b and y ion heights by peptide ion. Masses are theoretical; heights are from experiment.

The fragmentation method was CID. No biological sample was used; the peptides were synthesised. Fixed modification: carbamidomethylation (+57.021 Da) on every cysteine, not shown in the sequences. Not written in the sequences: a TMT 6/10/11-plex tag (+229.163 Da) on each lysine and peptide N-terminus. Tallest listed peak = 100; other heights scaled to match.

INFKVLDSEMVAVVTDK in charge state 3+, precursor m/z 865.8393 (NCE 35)
343.2543:2 b1+
376.2757:25 y1+
457.2972:2 b2+
481.3154:3 b4++
491.3027:7 y2+
530.8496:6 b5++
587.3916:6 b6++
592.3503:27 y3+
604.3656:1 b3+
644.9051:50 b7++
688.4211:4 b8++
691.4188:36 y4+
752.9424:38 b9++
768.4130:2 y12++
790.4872:22 y5+
817.9473:6 y13++
818.4626:58 b10++
867.9969:14 b11++
903.5154:100 b12++
953.0496:59 b13++
960.5927:9 y7+
961.6235:4 b4+
996.5762:2 y14++
1002.5839:26 b14++
1053.1077:8 b15++
1060.6919:2 b5+
1070.1105:2 y15++
1091.6332:5 y8+
1110.6211:15 b16++
1127.1318:7 y16++
1220.6758:9 y9+
1288.8030:2 b7+
1307.7078:13 y10+
1422.7347:1 y11+

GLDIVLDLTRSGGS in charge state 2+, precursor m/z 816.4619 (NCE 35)
287.1917:7 b1+
400.2757:8 b2+
463.2259:3 y5+
515.3027:83 b3+
564.2736:5 y6+
616.8277:2 y12++
628.3867:27 b4+
663.4031:24 b10++
673.3698:3 y13++
677.3577:100 y7+
706.9192:19 b11++
727.4551:33 b5+
735.4299:16 b12++
763.9406:37 b13++
792.3846:15 y8+
840.5392:14 b6+
905.4687:16 y9+
955.5662:92 b7+
1004.5371:18 y10+
1068.6503:8 b8+
1117.6212:70 y11+
1169.6979:4 b9+
1232.6481:10 y12+
1345.7322:3 y13+
1412.8311:1 b11+

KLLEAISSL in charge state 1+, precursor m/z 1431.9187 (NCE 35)
587.4281:28 b1+
700.5121:23 b2+
813.5963:30 b3+
942.6389:83 b4+
1013.6760:100 b5+
1126.7600:95 b6+
1213.7920:35 b7+
1300.8241:20 b8+

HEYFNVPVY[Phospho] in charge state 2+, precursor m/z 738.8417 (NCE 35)
361.1159:4 y2+
458.1687:78 y3+
460.7268:2 b5++
496.2717:3 b2+
510.2610:6 b6++
557.2371:9 y4+
558.7874:4 b7++
608.3217:13 b8++
659.3350:6 b3+
671.2800:5 y5+
806.4034:3 b4+
818.3484:2 y6+
920.4464:6 b5+
981.4117:2 y7+
1019.5148:100 b6+

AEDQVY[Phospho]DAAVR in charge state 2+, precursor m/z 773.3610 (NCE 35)
274.1874:5 y2+
301.2073:10 b1+
345.2245:5 y3+
416.2616:68 y4+
430.2499:20 b2+
531.2885:3 y5+
545.2769:100 b3+
673.3354:22 b4+
873.3866:8 y7+
1001.4452:5 y8+
1015.4335:4 b6+
1116.4722:16 y9+
1130.4604:68 b7+
1201.4976:8 b8+
1245.5148:2 y10+
1272.5347:13 b9+
1371.6031:24 b10+

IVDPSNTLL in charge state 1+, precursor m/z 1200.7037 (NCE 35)
343.2543:3 b1+
442.3227:8 b2+
557.3496:100 b3+
644.3614:7 y6+
654.4024:1 b4+
741.4344:5 b5+
759.3883:1 y7+
855.4774:11 b6+
858.4567:2 y8+
956.5250:22 b7+
1069.6091:36 b8+

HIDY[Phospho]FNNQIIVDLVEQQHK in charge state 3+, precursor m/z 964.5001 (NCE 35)
298.1737:1 b3++
367.2291:8 b1+
376.2757:52 y1+
385.2296:4 y4++
419.6885:9 b4++
449.7508:5 y5++
480.3132:11 b2+
493.2227:2 b5++
499.2850:7 y6++
513.3347:39 y2+
550.2442:14 b6++
555.8271:16 y7++
595.3401:28 b3+
607.2657:14 b7++
613.3406:12 y8++
641.3932:19 y3+
662.8748:57 y9++
671.2950:100 b8++
719.4168:34 y10++
727.8370:90 b9++
769.4518:36 y4+
775.9588:23 y11++
784.3790:46 b10++
833.9132:25 b11++
838.3698:22 b4+
839.9881:14 y12++
891.4267:77 b12++
897.0096:17 y13++
898.4944:75 y5+
947.9688:48 b13++
954.0310:7 y14++
985.4382:17 b5+
997.5628:48 y6+
1027.5652:12 y15++
1062.0243:9 b15++
1099.4811:25 b6+
1110.6469:28 y7+
1126.0535:5 b16++
1149.0801:41 y16++
1190.0828:11 b17++
1206.5935:21 y17++
1213.5240:16 b7+
1225.6738:36 y8+
1258.6123:30 b18++
1324.7422:28 y9+
1341.5826:18 b8+
1437.8263:26 y10+
1454.6667:28 b9+
1550.9104:17 y11+
1567.7507:12 b10+
1666.8192:9 b11+
1781.8461:9 b12+
1894.9302:2 b13+
1993.9985:3 b14+

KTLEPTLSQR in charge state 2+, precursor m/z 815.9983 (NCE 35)
303.1775:1 y2+
390.2096:3 y3+
503.2936:3 y4+
514.3312:3 b5++
564.8551:9 b6++
587.4281:23 b1+
604.3413:3 y5+
621.3971:11 b7++
664.9131:13 b8++
688.4758:15 b2+
701.3940:100 y6+
728.9424:13 b9++
801.5599:17 b3+
830.4366:8 y7+
930.6024:88 b4+
943.5208:13 y8+
1027.6552:3 b5+
1044.5684:29 y9+
1128.7029:7 b6+
1241.7870:9 b7+
1328.8190:4 b8+
1456.8776:11 b9+

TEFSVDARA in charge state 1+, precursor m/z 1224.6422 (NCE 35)
432.2201:2 y4+
460.2605:5 b2+
607.3289:6 b3+
618.3206:1 y6+
694.3609:12 b4+
765.3890:23 y7+
793.4293:8 b5+
894.4316:2 y8+
908.4563:100 b6+
979.4934:10 b7+
1135.5945:23 b8+